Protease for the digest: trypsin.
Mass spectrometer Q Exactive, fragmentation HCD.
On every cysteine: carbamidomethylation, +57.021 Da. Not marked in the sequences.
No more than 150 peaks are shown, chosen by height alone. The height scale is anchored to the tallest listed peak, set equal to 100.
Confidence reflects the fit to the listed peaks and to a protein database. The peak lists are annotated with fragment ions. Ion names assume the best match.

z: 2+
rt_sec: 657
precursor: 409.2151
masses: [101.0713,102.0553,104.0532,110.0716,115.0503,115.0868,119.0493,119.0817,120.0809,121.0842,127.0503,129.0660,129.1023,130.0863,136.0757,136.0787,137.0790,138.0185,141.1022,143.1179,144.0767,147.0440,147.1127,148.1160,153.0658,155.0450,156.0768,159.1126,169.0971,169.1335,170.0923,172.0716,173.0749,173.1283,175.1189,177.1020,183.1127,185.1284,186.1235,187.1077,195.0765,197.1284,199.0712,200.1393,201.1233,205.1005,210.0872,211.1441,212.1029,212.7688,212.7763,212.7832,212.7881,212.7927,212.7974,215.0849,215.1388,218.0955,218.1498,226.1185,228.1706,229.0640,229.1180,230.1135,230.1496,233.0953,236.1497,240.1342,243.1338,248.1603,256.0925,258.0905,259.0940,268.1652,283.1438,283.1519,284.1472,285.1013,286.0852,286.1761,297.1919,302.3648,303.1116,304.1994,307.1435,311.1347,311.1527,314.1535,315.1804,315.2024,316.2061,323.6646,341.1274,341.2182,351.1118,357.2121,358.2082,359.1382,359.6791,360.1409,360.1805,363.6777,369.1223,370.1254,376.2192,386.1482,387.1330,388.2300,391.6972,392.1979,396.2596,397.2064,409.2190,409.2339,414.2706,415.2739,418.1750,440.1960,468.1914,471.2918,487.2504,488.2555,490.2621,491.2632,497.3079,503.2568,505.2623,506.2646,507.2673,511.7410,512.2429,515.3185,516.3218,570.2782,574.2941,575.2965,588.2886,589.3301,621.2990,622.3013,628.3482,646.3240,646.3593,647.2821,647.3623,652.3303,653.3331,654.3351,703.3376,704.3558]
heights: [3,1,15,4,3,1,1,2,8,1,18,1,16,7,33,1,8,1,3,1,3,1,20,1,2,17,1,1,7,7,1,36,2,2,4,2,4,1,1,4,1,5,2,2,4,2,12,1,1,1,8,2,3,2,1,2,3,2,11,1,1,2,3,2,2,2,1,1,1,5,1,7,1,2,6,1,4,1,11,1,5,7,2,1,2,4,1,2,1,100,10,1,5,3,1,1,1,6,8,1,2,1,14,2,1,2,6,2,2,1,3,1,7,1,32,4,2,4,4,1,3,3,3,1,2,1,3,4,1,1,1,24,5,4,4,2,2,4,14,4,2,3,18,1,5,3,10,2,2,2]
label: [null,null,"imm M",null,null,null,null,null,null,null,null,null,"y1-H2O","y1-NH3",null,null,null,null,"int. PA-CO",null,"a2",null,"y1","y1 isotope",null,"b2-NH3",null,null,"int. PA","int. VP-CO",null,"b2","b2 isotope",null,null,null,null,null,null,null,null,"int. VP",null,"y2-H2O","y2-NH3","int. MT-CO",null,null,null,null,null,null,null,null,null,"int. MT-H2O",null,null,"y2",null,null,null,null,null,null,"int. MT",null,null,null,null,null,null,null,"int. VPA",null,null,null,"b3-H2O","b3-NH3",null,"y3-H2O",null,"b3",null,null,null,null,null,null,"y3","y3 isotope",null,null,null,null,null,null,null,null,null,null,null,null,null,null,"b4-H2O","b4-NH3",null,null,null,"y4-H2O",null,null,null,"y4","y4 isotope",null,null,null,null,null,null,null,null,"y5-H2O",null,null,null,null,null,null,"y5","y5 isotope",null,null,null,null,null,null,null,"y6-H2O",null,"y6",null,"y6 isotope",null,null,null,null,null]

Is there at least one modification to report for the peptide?
None.

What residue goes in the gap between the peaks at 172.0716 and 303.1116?
The gap comes to 131.0400. The residue that fits is methionine (M), residue mass 131.0405.

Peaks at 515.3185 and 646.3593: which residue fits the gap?
Between the peaks lies a gap of 131.0408, matching methionine (M), for which the residue mass is 131.0405.

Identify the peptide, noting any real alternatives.
GNMTVPAK
How sure: 99%
Alternatives: none found

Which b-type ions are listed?
b2 and b3.

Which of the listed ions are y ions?
y1, y2, y3, y4, y5 and y6.

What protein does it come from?
Trypsin-like serine protease (I8Y58_000486, A0AAN5KP39), residues 107 to 114; the same sequence is also encoded elsewhere (other genes: 5).

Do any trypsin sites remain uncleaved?
Missed sites: 0.